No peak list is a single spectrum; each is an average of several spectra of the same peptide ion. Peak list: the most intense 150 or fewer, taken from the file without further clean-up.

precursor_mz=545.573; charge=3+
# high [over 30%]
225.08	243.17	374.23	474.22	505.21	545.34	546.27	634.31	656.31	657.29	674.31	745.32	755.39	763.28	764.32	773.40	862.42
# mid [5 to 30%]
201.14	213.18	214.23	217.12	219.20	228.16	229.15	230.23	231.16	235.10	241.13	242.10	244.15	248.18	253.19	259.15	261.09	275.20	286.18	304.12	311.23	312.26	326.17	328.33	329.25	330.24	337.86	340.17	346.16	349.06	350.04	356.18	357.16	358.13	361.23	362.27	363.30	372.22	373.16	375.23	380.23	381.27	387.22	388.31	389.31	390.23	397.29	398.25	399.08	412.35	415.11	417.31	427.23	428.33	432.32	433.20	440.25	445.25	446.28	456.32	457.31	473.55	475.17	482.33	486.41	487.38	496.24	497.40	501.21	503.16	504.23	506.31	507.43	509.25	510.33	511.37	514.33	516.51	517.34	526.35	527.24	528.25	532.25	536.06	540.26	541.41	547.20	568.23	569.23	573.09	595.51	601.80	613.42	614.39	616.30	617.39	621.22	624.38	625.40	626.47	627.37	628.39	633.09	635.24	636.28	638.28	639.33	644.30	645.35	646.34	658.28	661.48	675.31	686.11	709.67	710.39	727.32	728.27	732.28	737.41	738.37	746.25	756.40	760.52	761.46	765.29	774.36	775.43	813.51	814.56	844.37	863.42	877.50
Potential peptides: {"QLSSEEVVEEMMSH": 0.99}
Chemical formula: C66H107N17O27S2; Theoretical neutral mass: 1633.6964 Da; Matched intensity: 29%; Protein's organism: Escherichia coli
Interpreted peaks:
763.28 → y6+
243.17 → y2+
674.31 → b6+
634.31 → y5+
505.21 → y4+
374.23 → y3+
656.31 → b6-H2O+
862.42 → y7+
773.40 → b7+
764.32 → y6+ M+1
675.31 → b6+ M+1
774.36 → b7+ M+1
635.24 → y5+ M+1
506.31 → y4+ M+1
863.42 → y7+ M+1
214.23 → a2+
375.23 → y3+ M+1
311.23 → b3-H2O+
337.86 → b6++

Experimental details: Source species: Escherichia coli. The data were collected using HCD fragmentation. Expect fragment mass errors of up to 0.5 m/z.